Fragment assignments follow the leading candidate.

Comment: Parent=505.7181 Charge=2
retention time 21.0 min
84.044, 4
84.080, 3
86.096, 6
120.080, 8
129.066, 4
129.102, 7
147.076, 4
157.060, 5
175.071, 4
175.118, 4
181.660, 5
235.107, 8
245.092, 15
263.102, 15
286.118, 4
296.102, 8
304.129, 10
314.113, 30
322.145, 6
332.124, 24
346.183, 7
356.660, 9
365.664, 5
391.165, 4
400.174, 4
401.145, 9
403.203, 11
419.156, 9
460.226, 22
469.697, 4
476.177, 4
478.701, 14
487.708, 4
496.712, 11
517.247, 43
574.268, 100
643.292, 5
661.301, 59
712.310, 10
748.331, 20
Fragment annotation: 175.118 (y1 +R); 346.183 (y4 +GGG); 403.203 (y5 +G); 460.226 (y6 +G); 517.247 (y7 +G); 574.268 (y8 +G); 661.301 (y9 +S); 748.331 (y10 +S); 263.102 (b2 +[Formyl]-FS); 643.292 (y9-H2O); 365.664 (y10-H2O++); 245.092 (b2-H2O); 332.124 (b3-H2O); 419.156 (b4-H2O); 476.177 (b5-H2O); 235.107 (a2); 496.712 (precursor-H2O++); 147.076 (internal-SS-CO); 157.060 (internal-SS-H2O); 175.071 (internal-SS); 120.080 (immonium F)
Suggested sequence: [Formyl]-FSSSGGGGGGGR (confidence 75%); FS[Formyl]SSGGGGGGGR (confidence 15%)
The doubt is over which residue is modified.
From protein: Keratin, type I cytoskeletal 9 (KRT9, P35527) | Taxon: Homo sapiens | Neutral mass: 1009.422 Da

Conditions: This one is from Mus musculus. Proteins were cut into peptides with trypsin. Acquired on Orbitrap Eclipse with HCD.